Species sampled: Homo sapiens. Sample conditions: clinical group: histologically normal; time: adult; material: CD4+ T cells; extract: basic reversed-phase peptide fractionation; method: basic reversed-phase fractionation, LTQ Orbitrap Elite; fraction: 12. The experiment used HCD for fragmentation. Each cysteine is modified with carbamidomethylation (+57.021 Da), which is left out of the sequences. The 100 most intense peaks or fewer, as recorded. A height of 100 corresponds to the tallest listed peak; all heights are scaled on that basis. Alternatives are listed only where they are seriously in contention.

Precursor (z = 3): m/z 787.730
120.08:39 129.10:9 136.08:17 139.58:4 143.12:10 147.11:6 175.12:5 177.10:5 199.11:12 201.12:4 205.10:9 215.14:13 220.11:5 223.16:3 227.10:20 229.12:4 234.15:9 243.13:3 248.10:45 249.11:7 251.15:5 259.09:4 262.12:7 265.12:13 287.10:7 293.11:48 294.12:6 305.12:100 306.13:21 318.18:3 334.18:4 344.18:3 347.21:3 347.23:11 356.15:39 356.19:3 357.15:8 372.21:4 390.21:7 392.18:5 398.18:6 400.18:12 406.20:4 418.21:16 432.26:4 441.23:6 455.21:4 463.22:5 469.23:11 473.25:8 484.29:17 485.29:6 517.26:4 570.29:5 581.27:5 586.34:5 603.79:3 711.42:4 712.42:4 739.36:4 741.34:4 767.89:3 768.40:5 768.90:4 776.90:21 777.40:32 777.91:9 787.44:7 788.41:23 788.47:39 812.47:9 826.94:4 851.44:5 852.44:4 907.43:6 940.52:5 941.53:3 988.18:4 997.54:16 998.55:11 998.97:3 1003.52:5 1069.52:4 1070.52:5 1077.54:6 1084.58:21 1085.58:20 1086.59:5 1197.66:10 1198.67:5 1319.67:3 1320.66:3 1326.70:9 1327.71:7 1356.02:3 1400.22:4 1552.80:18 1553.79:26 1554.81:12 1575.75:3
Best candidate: [Carbamyl]-GFGIYEVPEELSGQTNIHLSK (prob. 99%)
Modifications: carbamylation on the N-terminus
Monoisotopic mass: 2360.1648 Da
From protein: Calpain-2 catalytic subunit (CAPN2, P17655)
Protein positions: 430-450
Species: Homo sapiens
Residues the ladder does not order: G1-F2, E6-V7, P8-E9, N16-I17
Fragment assignments: b3+ 305.12 | int YE 293.11 | b2+ 248.10 | int PEE 356.15 | immonium F 120.08 | y14++ isotope 777.40 | y14+ isotope 1553.79 | y10+ 1084.58 | b3+ isotope 306.13 | y14++ 776.90 | y10+ isotope 1085.58 | int PE 227.10 | y14+ 1552.80 | y4+ 484.29 | immonium Y 136.08 | b4+ 418.21 | y9+ 997.54 | int YE-CO 265.12 | int EL-CO 215.14 | int PE-CO 199.11 | y14+ 2nd isotope 1554.81 | int PEEL 469.23 | y9+ isotope 998.55 | y3+ 347.23 | y11+ 1197.66 | y14++ 2nd isotope 777.91 | y2+ 234.15 | y7+ 812.47 | y12+ 1326.70 | y1-H2O+ 129.10 | int FG 205.10 | int PEE isotope 357.15 | b2+ isotope 249.11 | a4+ 390.21 | y12+ isotope 1327.71 | y4+ isotope 485.29 | y1+ 147.11 | int YE isotope 294.12 | y10+ 2nd isotope 1086.59 | y14-NH3++ 768.40 | int FG-CO 177.10 | int IH 251.15 | int YEV 392.18 | int GIYE 463.22 | y11+ isotope 1198.67 | y8+ 940.52 | b5+ 581.27 | a2+ 220.11 | int GIY 334.18 | y6+ 711.42 | int LS 201.12 | y14-NH3++ isotope 768.90 | int IYE 406.20 | int EVPE 455.21 | int EE 259.09 | y6+ isotope 712.42 | int EV 229.12 | y8+ isotope 941.53 | int FGI 318.18 | y6-H2O++ 347.21 | int IH-CO 223.16 | b18-H2O++ 998.97 | y14-H2O++ 767.89 | int EL 243.13